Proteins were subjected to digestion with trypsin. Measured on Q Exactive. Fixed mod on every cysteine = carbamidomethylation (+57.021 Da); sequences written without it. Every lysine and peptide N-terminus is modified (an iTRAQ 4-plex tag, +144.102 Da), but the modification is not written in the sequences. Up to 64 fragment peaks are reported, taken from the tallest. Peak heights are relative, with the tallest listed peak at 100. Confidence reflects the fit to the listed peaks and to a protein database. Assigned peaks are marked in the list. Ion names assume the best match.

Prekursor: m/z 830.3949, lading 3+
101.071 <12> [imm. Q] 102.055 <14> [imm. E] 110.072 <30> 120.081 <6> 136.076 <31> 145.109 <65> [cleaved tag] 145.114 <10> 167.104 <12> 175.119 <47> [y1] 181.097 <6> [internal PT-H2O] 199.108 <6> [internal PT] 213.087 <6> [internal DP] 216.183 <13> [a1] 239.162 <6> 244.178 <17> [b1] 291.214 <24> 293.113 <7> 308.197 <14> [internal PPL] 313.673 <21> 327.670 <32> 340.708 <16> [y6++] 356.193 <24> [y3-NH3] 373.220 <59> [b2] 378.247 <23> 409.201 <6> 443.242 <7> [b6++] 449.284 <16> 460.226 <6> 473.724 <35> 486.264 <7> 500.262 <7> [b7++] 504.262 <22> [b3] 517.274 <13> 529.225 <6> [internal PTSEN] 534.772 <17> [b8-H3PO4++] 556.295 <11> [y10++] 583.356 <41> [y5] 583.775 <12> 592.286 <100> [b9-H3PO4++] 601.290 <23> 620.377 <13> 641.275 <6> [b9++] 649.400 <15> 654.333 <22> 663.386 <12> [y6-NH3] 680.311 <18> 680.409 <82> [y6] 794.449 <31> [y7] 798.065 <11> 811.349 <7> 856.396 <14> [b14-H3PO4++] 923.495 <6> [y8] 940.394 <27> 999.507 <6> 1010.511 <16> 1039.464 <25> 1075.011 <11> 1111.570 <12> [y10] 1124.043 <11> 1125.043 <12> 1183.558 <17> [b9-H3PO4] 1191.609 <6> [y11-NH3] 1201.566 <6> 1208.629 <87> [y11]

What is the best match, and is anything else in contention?
VEMPRQNS[Phospho]DPTSENPPLPTR
ID confidence: 0.99